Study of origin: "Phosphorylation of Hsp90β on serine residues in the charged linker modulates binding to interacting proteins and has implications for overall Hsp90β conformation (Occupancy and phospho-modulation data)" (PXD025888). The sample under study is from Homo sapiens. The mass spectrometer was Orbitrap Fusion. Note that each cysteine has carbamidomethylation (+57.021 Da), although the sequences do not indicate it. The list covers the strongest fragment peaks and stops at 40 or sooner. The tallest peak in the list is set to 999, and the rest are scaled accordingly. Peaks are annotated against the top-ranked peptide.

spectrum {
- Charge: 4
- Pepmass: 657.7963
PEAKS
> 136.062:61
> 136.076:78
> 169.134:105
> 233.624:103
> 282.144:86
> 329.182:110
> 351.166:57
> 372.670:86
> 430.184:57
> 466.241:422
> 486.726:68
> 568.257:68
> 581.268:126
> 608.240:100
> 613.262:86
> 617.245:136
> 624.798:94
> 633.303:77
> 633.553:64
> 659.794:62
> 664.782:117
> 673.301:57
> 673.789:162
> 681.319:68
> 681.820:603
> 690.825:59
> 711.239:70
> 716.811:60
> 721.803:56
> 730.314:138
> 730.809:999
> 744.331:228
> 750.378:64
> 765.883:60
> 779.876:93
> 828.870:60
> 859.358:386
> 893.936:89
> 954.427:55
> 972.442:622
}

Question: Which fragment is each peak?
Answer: 329.182: y3; 466.241: y4; 233.624: y4^2; 581.268: y5; 744.331: y6; 372.670: y6^2; 859.358: y7; 430.184: y7^2; 972.442: y8; 486.726: y8^2; 282.144: b2; 711.239: b5; 617.245: b10^2; 673.789: b11^2; 730.809: b12^2; 828.870: b14^2; 954.427: y8-H2O; 351.166: b3-H3PO4; 613.262: b5-H3PO4; 568.257: b10-H3PO4^2; 608.240: b10-H2O^2; 624.798: b11-H3PO4^2; 664.782: b11-H2O^2; 681.820: b12-H3PO4^2; 721.803: b12-H2O^2; 779.876: b14-H3PO4^2; 893.936: b16-H3PO4^2; 633.303: parent-H3PO4^4; 136.076: Imm-Y; 633.553: parent-H3PO4^4+i

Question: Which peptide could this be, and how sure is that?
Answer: R(+10)DS(ph)FDDR(+10)GPSLNPVLDYDHGSR(+10)
Conf.: near certain, 98%

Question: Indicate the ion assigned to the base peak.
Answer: The ion b12^2 accounts for m/z 730.809: the first 12 residues (RDSFDDRGPSLN), charge 2+.

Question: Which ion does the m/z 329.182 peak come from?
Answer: That's y3 at m/z 329.182, in other words the last 3 residues (GSR), charge 1+.